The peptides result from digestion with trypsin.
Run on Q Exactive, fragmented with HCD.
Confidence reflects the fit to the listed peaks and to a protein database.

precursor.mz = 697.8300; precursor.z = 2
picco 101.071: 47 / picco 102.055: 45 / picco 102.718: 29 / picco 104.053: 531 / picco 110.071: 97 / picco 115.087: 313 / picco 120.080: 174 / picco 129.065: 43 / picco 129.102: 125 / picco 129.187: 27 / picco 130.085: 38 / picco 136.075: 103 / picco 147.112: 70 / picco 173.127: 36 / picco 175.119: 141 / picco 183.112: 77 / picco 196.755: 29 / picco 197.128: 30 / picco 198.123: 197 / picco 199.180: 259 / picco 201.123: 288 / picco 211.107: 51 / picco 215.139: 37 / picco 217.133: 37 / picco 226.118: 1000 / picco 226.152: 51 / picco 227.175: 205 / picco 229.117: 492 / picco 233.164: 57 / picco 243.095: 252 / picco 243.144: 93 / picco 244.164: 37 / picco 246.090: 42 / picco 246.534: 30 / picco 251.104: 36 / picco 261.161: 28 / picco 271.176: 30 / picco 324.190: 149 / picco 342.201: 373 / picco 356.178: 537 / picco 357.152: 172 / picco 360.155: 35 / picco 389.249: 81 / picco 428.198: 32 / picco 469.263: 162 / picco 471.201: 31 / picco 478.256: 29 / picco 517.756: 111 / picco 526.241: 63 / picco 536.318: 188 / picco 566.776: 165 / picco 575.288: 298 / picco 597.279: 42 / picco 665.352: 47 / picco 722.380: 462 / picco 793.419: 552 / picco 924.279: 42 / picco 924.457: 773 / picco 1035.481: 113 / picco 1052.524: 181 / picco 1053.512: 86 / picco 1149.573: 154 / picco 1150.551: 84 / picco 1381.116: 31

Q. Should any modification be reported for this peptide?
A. No, none.

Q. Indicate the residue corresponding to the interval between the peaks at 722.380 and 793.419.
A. Observed 71.039, residue mass 71.037, matched to alanine (A).

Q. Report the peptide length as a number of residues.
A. Residue count: 13.

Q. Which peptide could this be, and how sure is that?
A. GGMPQMAGEFTLR
Confidence: 99%
Runners-up: nothing close

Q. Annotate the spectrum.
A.
  175.12 y1 +R
  389.25 y3 +TL
  536.32 y4 +F
  722.38 y6 +GE
  793.42 y7 +A
  924.46 y8 +M
  1052.52 y9 +Q
  1149.57 y10 +P
  575.29 y10++
  246.09 b3 +GGM
  471.20 b5 +PQ
  271.18 y2-NH3
  1035.48 y9-NH3
  517.76 y9-H2O++
  566.78 y10-NH3++
  129.07 int AG
  197.13 int TL-H2O
  198.12 int PQ-CO
  215.14 int TL
  226.12 int PQ
  428.20 int PQMA
  101.07 immonium Q
  102.06 immonium E
  104.05 immonium M
  120.08 immonium F

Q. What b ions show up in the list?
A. b3 and b5.